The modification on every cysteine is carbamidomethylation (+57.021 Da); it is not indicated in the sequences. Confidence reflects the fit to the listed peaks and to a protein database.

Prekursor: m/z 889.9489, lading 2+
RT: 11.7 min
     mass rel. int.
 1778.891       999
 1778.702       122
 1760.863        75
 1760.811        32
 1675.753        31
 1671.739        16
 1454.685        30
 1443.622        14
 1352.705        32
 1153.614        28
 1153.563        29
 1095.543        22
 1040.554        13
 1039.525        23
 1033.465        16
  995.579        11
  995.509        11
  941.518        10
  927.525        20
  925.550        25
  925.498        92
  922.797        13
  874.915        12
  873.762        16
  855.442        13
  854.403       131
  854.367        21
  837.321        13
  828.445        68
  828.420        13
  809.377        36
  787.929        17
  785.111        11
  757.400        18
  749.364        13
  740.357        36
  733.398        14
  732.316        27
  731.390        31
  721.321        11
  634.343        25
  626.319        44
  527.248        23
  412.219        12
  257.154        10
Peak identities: 634.343 -> y(6), 731.390 -> y(7) +P, 828.445 -> y(8) +P, 925.498 -> y(9) +P, 1039.525 -> y(10) +N, 1153.563 -> y(11) +N, 412.219 -> b(5), 527.248 -> b(6) +D, 626.319 -> b(7) +V, 740.357 -> b(8) +N, 854.403 -> b(9) +N, 1778.891 -> precursor
Suggested sequence: APTAADVNNPPPPTSTTK
Estimated confidence: 90%
Modifications: none | Formula: C76H123N21O28 | Precursor mass error: -0.8 ppm | Intensity explained: 66% | Bonds covered: 8 of 17 | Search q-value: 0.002 | Neutral mass: 1777.883 Da | Order not fixed by the main ion series: A1-A5, P13-K18

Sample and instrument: The protease used was trypsin. The fragmentation method was CID, and the measurements were made on autoflex.